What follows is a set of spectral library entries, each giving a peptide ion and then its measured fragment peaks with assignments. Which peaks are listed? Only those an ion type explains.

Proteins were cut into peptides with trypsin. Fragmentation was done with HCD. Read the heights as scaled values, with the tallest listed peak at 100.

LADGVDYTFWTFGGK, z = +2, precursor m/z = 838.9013
147.113 4 y1
157.134 51 a2
159.092 9 imm W
173.056 8 int. DG
185.128 39 b2
204.135 12 y2
215.103 3 int. VD
244.092 19 int. ADG
244.130 11 y3-NH3
251.103 8 int. DY-CO
261.156 39 y3
272.124 30 int. DGV
279.097 7 int. DY
300.155 20 b3
343.161 15 int. ADGV
357.177 27 b4
362.135 11 int. DYT-H2O
380.143 6 int. DYT
387.152 18 int. DGVD
408.224 59 y4
417.195 8 int. TFW-H2O
428.250 34 a5
435.199 5 int. TFW
456.246 4 b5
509.271 78 y5
571.272 4 b6
677.342 4 y6-H2O
695.351 68 y6
842.419 48 y7
925.464 6 y8-H2O
943.467 59 y8
1106.534 38 y9
1203.550 8 y10-H2O
1204.547 9 y10-H2O 13C
1221.558 100 y10
1320.626 11 y11
1377.641 19 y12
1492.670 21 y13
1493.677 23 y13 13C
1563.710 3 y14
Confidence: 0.99

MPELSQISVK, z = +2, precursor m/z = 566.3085
147.113 54 y1
201.106 14 a2
229.099 10 b2
246.180 13 y2
329.182 10 int. LSQ
340.187 31 int. PEL
358.142 39 b3
446.298 12 y4
491.779 10 y9-H2O++
500.786 100 y9++
661.388 59 y6
774.471 95 y7
903.512 84 y8
1000.573 71 y9
Confidence: 0.99